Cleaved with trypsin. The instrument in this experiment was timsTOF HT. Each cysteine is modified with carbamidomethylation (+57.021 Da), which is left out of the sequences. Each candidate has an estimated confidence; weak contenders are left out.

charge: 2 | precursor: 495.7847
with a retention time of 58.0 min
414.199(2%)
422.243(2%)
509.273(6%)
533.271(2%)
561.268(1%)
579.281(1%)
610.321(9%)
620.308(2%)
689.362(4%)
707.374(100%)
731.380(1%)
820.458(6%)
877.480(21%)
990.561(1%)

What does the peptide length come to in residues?
Length: 10 residues.

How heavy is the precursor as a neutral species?
989.555 Da, obtained as 2 × (m/z − 1.00728).

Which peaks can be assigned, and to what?
y(4)	422.243
y(5) +S	509.273
y(6) +T	610.321
y(7) +P	707.374
y(8) +L	820.458
y(9) +G	877.480
y(7)-H2O	689.362
precursor	990.561
internal PTSGA	414.199
internal PTSGAF	561.268

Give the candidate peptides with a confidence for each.
IGLPTSGAFK (confident, 99%)